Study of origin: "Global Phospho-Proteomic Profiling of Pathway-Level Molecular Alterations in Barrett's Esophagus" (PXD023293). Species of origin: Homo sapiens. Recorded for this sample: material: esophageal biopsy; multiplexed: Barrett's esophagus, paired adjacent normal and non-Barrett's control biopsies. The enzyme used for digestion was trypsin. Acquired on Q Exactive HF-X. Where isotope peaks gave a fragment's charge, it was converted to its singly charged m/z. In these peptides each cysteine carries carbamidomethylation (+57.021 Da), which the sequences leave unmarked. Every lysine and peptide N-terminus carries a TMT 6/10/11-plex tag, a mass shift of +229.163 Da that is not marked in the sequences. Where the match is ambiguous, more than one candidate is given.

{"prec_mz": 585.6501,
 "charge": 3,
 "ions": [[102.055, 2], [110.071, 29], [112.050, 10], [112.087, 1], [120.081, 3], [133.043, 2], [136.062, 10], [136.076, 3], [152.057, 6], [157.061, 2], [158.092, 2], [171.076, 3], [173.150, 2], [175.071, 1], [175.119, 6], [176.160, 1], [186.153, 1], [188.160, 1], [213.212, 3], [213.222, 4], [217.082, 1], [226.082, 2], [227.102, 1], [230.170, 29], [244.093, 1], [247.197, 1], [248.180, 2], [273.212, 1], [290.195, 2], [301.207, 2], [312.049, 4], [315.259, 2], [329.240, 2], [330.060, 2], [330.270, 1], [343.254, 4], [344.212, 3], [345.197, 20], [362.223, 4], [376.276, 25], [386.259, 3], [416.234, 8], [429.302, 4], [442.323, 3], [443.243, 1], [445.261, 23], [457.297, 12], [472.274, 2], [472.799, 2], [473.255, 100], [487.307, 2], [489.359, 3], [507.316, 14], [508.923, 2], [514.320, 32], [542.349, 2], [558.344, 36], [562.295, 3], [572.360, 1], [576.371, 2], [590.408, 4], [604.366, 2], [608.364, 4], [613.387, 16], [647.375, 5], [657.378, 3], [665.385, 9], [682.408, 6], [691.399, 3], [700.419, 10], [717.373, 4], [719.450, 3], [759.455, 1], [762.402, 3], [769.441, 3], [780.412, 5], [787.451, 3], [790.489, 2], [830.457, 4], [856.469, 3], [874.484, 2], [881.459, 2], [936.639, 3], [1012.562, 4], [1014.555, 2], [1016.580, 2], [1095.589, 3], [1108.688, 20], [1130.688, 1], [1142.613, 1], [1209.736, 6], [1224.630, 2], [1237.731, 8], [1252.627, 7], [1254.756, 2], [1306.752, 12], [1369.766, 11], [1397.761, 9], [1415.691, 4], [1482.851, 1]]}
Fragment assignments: 376.276 is y1, 507.316 is y2, 608.364 is y3, 665.385 is y4, 780.412 is y5, 881.459 is y6, 344.212 is b2, 457.297 is b3, 514.320 is b4, 613.387 is b5, 700.419 is b6, 787.451 is b7, 874.484 is b8, 647.375 is y4-H2O, 762.402 is y5-H2O, 682.408 is b6-H2O, 769.441 is b7-H2O, 856.469 is b8-H2O, 429.302 is a3, 759.455 is a7, 230.170 is intact tag
Best candidate: GGLGVSSSTDGTMK [secure, 99%]
Monoisotopic mass: 1753.9286 Da
Precursor mass error: -0.1 ppm
Intensity explained: 29%
Backbone bonds with an ion: 12 of 13
Taxon: Homo sapiens
Observed mass: 1753.928 Da
Residues whose order the peaks leave open: G1-G2